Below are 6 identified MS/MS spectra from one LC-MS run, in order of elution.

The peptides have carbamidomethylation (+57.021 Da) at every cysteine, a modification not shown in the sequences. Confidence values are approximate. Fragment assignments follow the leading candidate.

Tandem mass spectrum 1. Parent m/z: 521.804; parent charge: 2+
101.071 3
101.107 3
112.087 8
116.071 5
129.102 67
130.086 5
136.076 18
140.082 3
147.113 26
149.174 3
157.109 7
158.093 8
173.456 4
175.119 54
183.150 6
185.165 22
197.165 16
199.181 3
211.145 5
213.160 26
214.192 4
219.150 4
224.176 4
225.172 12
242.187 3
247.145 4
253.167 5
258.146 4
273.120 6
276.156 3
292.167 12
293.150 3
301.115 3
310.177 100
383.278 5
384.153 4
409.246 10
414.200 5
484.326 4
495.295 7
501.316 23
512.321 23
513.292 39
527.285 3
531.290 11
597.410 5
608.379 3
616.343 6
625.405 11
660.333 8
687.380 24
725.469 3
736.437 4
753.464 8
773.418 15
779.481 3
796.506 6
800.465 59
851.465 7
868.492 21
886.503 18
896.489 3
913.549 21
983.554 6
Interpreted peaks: 175.12 y1+ | 531.29 y4+ | 660.33 y5+ | 773.42 y6+ | 886.50 y7+ | 383.28 b3+ | 512.32 b4+ | 625.41 b5+ | 753.46 b6+ | 868.49 b7+ | 157.11 y1-H2O+ | 158.09 y1-NH3+ | 273.12 y2-NH3+ | 253.17 b2-NH3+ | 495.30 b4-NH3+ | 608.38 b5-NH3+ | 736.44 b6-NH3+ | 851.47 b7-NH3+ | 484.33 a4+ | 597.41 a5+ | 725.47 a6+ | 513.29 prec-NH3++ | 101.07 immonium Q | 112.09 immonium R-NH3
Possible sequences: {"RLIELQDR": "confident"}
Likely also present: KIIADNIVR, charge 2, m/z 521.32; its peaks: 242.19 b2+ | 501.32 y4+ | 616.34 y5+ | 687.38 y6+ | 800.47 y7+ | 913.55 y8+

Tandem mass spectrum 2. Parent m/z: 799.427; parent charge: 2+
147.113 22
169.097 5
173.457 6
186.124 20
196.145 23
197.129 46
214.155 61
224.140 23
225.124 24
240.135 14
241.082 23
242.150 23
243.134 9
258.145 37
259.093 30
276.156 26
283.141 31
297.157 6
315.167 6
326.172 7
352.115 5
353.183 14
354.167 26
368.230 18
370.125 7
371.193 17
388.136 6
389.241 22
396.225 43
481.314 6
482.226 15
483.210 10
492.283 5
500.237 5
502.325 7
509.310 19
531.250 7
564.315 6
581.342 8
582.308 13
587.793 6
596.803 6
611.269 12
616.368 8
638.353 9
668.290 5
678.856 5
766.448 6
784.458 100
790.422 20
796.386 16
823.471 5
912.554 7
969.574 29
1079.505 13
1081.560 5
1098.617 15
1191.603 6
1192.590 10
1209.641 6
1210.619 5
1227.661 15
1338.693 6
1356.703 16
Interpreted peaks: 147.11 y1+ | 276.16 y2+ | 389.24 y3+ | 502.33 y4+ | 616.37 y5+ | 784.46 y7+ | 912.55 y8+ | 969.57 y9+ | 1098.62 y10+ | 1227.66 y11+ | 1356.70 y12+ | 678.86 y12++ | 242.15 b2+ | 371.19 b3+ | 500.24 b4+ | 258.15 y2-H2O+ | 766.45 y7-H2O+ | 1209.64 y11-H2O+ | 1338.69 y12-H2O+ | 224.14 b2-H2O+ | 225.12 b2-NH3+ | 353.18 b3-H2O+ | 354.17 b3-NH3+ | 482.23 b4-H2O+ | 483.21 b4-NH3+ | 611.27 b5-H2O+ | 668.29 b6-H2O+ | 796.39 b7-H2O+ | 1079.51 b10-NH3+ | 1191.60 b11-H2O+ | 1192.59 b11-NH3+ | 596.80 b11-NH3++ | 214.16 a2+ | 790.42 prec-H2O++ | 169.10 int PA | 186.12 int GK | 241.08 int EE-H2O | 243.13 int LE | 259.09 int EE | 283.14 int PAN | 297.16 int EGK-H2O | 315.17 int EGK | 370.13 int EEE-H2O | 388.14 int EEE | 396.23 int PANI | 509.31 int PANII | 638.35 int PANIIE
Possible sequences: {"QLEEEGKPANIIEK": "confident"}

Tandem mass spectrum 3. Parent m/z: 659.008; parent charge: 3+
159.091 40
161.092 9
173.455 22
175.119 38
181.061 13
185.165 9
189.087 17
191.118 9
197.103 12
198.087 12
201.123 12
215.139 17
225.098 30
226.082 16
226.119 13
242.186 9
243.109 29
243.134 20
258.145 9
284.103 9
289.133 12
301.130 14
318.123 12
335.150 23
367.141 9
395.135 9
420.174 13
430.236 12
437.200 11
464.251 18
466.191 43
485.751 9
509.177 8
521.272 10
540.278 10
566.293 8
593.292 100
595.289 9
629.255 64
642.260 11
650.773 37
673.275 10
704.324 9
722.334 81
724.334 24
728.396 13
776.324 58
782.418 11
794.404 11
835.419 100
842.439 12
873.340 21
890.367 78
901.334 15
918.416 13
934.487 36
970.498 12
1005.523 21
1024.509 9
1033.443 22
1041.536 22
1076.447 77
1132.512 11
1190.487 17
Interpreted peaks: 175.12 y1+ | 437.20 y3+ | 593.29 y5+ | 722.33 y6+ | 835.42 y7+ | 934.49 y8+ | 1005.52 y9+ | 189.09 b2+ | 728.40 b7+ | 842.44 b9+ | 970.50 b10+ | 485.75 b10++ | 1041.54 b11+ | 521.27 b11++ | 289.13 y2-NH3+ | 420.17 y3-NH3+ | 704.32 y6-H2O+ | 1024.51 b11-NH3+ | 161.09 a2+ | 258.15 int SIG | 540.28 int PSIGGQ
Possible sequences: {"STNKPSIGGQAVIEGVMMR": "confident"}
Likely also present: QNWNFYMCR, charge 2, m/z 659.78; its peaks: 243.11 b2+ | 335.15 y2+ | 466.19 y3+ | 629.26 y4+ | 776.32 y5+ | 890.37 y6+ | 1076.45 y7+ | 1190.49 y8+

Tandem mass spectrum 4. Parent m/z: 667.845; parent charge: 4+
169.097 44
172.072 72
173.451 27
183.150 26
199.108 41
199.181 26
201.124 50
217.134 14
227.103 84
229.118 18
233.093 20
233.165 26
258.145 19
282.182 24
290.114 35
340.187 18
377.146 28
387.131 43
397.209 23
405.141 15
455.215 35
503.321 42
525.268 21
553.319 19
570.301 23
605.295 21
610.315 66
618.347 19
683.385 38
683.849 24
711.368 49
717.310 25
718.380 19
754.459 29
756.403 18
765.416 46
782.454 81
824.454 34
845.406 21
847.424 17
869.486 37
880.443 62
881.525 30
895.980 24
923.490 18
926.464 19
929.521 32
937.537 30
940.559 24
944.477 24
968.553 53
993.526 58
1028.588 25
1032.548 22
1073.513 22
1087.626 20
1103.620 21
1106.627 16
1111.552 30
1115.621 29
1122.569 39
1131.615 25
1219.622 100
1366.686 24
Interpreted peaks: 503.32 y4+ | 618.35 y5+ | 765.42 y6+ | 880.44 y7+ | 993.53 y8+ | 1122.57 y9+ | 1219.62 y10+ | 610.32 y10++ | 1366.69 y11+ | 683.85 y11++ | 172.07 b2+ | 258.15 y2-H2O+ | 405.14 b4-NH3+ | 340.19 int PEI | 455.22 int PEID | 717.31 int PEIDFD
Possible sequences: {"GNYSVGLRDQLVFPEIDFDKVEK": "fairly confident"}

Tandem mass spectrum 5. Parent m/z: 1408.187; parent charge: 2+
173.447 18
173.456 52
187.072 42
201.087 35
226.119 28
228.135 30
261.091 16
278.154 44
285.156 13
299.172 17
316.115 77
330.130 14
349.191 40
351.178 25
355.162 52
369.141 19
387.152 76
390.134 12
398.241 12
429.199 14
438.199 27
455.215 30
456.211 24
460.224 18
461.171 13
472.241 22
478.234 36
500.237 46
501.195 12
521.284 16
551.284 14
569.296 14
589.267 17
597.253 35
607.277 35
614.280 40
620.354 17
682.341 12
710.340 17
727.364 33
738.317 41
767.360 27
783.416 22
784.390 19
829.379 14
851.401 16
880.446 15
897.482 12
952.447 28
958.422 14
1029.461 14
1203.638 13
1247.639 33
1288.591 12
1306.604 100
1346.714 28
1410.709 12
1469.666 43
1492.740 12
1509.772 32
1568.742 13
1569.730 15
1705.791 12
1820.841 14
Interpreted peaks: 278.15 y2+ | 349.19 y3+ | 478.23 y4+ | 607.28 y5+ | 738.32 y6+ | 851.40 y7+ | 952.45 y8+ | 1306.60 y11+ | 1469.67 y12+ | 1568.74 y13+ | 1705.79 y14+ | 187.07 b2+ | 316.12 b3+ | 387.15 b4+ | 500.24 b5+ | 614.28 b6+ | 727.36 b7+ | 784.39 b8+ | 1247.64 b12+ | 1346.71 b13+ | 1509.77 b14+ | 460.22 y4-H2O+ | 589.27 y5-H2O+ | 1288.59 y11-H2O+ | 369.14 b4-H2O+ | 597.25 b6-NH3+ | 710.34 b7-NH3+ | 767.36 b8-NH3+ | 880.45 b9-NH3+ | 1492.74 b14-NH3+ | 472.24 a5+ | 201.09 int EA | 226.12 int PQ | 228.14 int LN | 261.09 int ME | 285.16 int NIG | 299.17 int ALN | 330.13 int EEA | 351.18 int VNH | 355.16 int PQE | 390.13 int MEE | 398.24 int LNIG | 429.20 int DEAL | 456.21 int PQET | 461.17 int MEEA | 569.30 int PQETL
Possible sequences: {"ADEALNIGLVNHVYPQETLMEEAMK": "confident"}

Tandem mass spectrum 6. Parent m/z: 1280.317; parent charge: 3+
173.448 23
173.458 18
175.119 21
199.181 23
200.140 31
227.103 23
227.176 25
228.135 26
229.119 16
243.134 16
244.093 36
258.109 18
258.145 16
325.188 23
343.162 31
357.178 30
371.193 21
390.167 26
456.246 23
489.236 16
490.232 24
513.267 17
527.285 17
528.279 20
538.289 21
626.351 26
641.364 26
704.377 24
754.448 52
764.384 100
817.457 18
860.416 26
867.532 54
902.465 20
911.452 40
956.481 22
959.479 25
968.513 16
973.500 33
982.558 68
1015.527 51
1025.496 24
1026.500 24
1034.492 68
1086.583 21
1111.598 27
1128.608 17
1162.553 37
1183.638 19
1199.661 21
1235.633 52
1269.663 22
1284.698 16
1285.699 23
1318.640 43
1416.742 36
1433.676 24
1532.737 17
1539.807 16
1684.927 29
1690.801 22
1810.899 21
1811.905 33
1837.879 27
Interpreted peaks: 538.29 y4+ | 764.38 y6+ | 911.45 y7+ | 1025.50 y8+ | 1235.63 y10+ | 528.28 b4+ | 641.36 b5+ | 754.45 b6+ | 867.53 b7+ | 982.56 b8+ | 1111.60 b9+ | 1269.66 b11+ | 1416.74 b12+ | 959.48 b16++ | 258.15 y2-H2O+ | 325.19 int NPI | 390.17 int PEY | 489.24 int PEYV | 1026.50 y8+ iso1
Possible sequences: {"ERIELLIDEGTFKEEDVTLTSANPINFPEYVEK": "fairly confident"}

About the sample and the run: The sample comes from Fusobacterium nucleatum subsp. nucleatum ATCC 23726. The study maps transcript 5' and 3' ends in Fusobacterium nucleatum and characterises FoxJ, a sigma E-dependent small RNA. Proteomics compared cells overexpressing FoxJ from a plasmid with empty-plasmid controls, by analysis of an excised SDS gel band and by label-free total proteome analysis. Peptides were generated by digestion with trypsin. Tandem mass spectra were obtained on Orbitrap Fusion by means of HCD fragmentation.